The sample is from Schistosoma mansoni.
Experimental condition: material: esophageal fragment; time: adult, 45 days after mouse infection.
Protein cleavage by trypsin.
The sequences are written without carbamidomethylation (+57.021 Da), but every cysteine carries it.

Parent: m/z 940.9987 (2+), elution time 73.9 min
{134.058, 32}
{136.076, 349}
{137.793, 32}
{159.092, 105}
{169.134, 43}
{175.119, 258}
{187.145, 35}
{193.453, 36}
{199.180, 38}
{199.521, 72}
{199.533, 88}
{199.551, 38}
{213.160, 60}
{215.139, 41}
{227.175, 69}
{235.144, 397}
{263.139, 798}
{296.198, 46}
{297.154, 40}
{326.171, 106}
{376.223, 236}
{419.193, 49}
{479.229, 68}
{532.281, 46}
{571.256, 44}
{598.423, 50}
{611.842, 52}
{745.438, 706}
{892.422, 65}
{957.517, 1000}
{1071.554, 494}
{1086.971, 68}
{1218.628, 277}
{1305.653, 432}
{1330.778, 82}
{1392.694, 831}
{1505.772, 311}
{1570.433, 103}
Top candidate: YVILSSFNPDICLALR
Chance of being right: 0.99
Modifications: only the fixed ones
Chemical formula: C86H137N21O24S
Error: -2.0 ppm
Share of listed intensity explained: 84%
Bond coverage: 9 of 15
Protein match: Glycerophosphocholine phosphodiesterase (A0A3Q0KG47)
Location: 394-409
Taxon: Schistosoma mansoni
Precursor neutral mass: 1879.983 Da
Fragment matches: 136.076: imm Y, 175.119: y1, 199.180: int. IL-CO, 213.160: int. VI, 227.175: int. IL, 235.144: a2, 263.139: b2, 326.171: int. PDI, 376.223: b3, 745.438: y6, 957.517: y8, 1071.554: y9, 1218.628: y10, 1305.653: y11, 1392.694: y12, 1505.772: y13